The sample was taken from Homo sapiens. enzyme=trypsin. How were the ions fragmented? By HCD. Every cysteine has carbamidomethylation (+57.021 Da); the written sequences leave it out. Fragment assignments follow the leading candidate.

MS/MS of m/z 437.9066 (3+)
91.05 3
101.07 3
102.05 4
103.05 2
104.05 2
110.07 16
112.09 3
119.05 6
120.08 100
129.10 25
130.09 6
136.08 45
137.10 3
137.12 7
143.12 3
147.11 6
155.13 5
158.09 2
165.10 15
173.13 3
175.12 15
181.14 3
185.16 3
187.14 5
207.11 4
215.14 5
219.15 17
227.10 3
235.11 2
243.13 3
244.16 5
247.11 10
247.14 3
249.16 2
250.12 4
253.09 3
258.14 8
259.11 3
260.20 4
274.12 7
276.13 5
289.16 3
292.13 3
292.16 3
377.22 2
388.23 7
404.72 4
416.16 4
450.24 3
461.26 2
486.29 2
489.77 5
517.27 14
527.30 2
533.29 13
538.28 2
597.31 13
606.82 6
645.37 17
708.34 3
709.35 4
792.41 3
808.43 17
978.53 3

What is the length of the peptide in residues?
It contains 11 residues.

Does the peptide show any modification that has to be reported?
Nope.

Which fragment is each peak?
175.12 y1 +R, 289.16 y2 +N, 388.23 y3 +V, 517.27 y4 +E, 645.37 y5 +K, 808.43 y6 +Y, 404.72 y6(2+), 461.26 y7(2+) +L, 978.53 y8 +G, 489.77 y8(2+), 533.29 y9(2+) +S, 606.82 y10(2+) +F, 247.14 b2 +VF, 158.09 y1-NH3, 219.15 a2, 207.11 int FS-CO, 235.11 int FS, 258.14 int KE, 274.12 int FSG-H2O, 292.13 int FSG, 292.16 int YK, 102.05 immonium E, 112.09 immonium R-NH3, 120.08 immonium F, 136.08 immonium Y

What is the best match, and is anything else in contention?
VFSGLYKEVNR (confidence 99%)

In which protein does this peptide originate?
Semaphorin-4B (SEMA4B, Q9NPR2), residues 369 to 379.

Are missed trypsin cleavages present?
Yes: after K7 (1 in all).

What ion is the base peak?
m/z 120.08: immonium F, the immonium ion of phenylalanine.